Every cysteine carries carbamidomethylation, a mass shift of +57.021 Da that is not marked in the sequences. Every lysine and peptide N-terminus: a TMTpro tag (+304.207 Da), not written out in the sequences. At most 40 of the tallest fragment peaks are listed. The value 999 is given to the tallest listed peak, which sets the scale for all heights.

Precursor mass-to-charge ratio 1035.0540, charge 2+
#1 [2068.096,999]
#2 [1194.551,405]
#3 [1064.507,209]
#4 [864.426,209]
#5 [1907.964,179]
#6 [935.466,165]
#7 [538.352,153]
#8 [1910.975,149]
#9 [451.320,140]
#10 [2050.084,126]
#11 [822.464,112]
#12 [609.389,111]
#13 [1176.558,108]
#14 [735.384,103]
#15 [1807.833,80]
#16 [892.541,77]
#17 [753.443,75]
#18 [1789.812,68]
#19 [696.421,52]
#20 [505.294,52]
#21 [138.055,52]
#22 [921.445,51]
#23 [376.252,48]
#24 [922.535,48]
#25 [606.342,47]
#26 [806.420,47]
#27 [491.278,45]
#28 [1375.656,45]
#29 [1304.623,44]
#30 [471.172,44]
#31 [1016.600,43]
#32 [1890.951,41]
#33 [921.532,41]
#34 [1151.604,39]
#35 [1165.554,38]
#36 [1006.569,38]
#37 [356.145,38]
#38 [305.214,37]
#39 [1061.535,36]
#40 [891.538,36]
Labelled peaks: 451.320 [y1] | 892.541 [y6] | 376.252 [b1] | 491.278 [b2] | 806.420 [b5] | 305.214 [cleaved tag]
Candidate: ADSVEQQDGAALEK, probability 90%
Chemical formula: C75[13C]14H147N19[15N]4O32
Error: +0.0 ppm
Backbone bonds with an ion: 5 of 13
Observed mass: 2068.093 Da

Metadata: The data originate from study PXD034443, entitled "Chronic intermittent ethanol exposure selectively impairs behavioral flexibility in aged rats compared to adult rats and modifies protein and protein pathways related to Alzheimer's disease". Organism: Rattus norvegicus. Conditions of this sample: material: hippocampus; time: aged (70 weeks old at start); tmt mix: ethanol gavage and water gavage rats; fraction: 11. The proteins had been digested by trypsin. Which instrument? Q Exactive HF.